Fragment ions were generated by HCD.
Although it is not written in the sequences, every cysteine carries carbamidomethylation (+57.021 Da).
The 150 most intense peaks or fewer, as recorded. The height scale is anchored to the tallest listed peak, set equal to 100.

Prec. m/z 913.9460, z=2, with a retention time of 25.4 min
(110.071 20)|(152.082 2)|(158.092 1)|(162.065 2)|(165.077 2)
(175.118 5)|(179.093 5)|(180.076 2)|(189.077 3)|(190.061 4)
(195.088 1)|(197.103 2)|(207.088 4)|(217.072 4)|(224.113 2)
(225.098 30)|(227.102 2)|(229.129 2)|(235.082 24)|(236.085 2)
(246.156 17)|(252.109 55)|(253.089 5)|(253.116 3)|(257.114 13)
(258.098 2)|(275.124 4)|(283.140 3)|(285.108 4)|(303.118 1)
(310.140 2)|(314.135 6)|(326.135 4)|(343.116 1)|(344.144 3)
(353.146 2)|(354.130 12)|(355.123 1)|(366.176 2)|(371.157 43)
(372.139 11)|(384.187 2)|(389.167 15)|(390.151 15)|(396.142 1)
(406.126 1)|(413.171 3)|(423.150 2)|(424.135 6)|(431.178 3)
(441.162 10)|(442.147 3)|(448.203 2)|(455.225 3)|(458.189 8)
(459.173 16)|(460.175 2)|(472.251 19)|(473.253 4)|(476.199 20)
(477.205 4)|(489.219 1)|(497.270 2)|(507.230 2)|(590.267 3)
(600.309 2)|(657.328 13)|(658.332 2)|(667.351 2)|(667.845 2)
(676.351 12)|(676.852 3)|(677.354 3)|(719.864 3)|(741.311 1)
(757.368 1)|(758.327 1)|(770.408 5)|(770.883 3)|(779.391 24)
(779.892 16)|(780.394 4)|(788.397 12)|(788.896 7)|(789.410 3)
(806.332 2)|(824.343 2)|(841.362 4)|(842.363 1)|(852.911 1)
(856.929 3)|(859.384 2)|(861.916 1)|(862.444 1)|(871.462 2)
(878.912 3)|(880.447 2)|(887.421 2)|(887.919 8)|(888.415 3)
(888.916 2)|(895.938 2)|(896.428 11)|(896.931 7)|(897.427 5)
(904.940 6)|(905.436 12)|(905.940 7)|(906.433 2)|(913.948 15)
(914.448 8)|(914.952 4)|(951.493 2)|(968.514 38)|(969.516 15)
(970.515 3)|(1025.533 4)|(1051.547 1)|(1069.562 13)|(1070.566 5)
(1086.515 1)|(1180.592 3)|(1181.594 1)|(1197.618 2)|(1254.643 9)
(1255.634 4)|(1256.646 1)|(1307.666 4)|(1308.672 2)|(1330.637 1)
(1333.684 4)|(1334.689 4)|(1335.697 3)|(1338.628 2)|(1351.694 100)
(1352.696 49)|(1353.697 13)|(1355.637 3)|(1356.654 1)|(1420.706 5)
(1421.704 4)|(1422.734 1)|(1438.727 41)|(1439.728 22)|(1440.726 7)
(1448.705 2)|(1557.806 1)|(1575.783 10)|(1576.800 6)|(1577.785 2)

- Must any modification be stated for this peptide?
  No, none to report.

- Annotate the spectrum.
  175.118 y1 | 246.156 y2 | 472.251 y4 | 600.309 y5 | 657.328 y6 | 770.408 y7 | 871.462 y8 | 968.514 y9 | 1069.562 y10 | 1197.618 y11 | 1254.643 y12 | 1351.694 y13 | 676.351 y13++ | 1438.727 y14 | 719.864 y14++ | 1575.783 y15 | 788.397 y15++ | 856.929 y16++ | 252.109 b2 | 389.167 b3 | 476.199 b4 | 758.327 b7 | 859.384 b8 | 1355.637 b13 | 158.092 y1-NH3 | 229.129 y2-NH3 | 455.225 y4-NH3 | 951.493 y9-NH3 | 1051.547 y10-H2O | 1180.592 y11-NH3 | 1333.684 y13-H2O | 667.351 y13-H2O++ | 1420.706 y14-H2O | 779.391 y15-H2O++ | 235.082 b2-NH3 | 371.157 b3-H2O | 372.139 b3-NH3 | 458.189 b4-H2O | 459.173 b4-NH3 | 741.311 b7-NH3 | 841.362 b8-H2O | 1338.628 b13-NH3 | 224.113 a2 | 448.203 a4 | 904.940 parent-H2O++ | 905.436 parent-NH3++ | 913.948 parent++ | 197.103 internal-HS-CO | 207.088 internal-HS-H2O | 225.098 internal-HS | 227.102 internal-PE | 275.124 internal-HH | 283.140 internal-PGQ | 384.187 internal-PGQT | 497.270 internal-PTLGQ | 110.071 imm(H) | 236.085 b2-NH3 M+1 | 460.175 b4-NH3 M+1 | 473.253 y4 M+1 | 477.205 b4 M+1 | 658.332 y6 M+1 | 676.852 y13++ M+1 | 677.354 y13++ M+2 | 779.892 y15-H2O++ M+1 | 780.394 y15-H2O++ M+2 | 788.896 y15++ M+1 | 842.363 b8-H2O M+1 | 905.940 parent-NH3++ M+1 | 914.448 parent++ M+1 | 914.952 parent++ M+2 | 969.516 y9 M+1 | 970.515 y9 M+2 | 1070.566 y10 M+1 | 1181.594 y11-NH3 M+1 | 1334.689 y13-H2O M+1 | 1335.697 y13-H2O M+2 | 1352.696 y13 M+1 | 1353.697 y13 M+2 | 1421.704 y14-H2O M+1 | 1439.728 y14 M+1 | 1440.726 y14 M+2

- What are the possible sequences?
  NHHSPGQTPTLGQPEAR (very high, 99%)

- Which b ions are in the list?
  b2, b3, b4, b7, b8 and b13.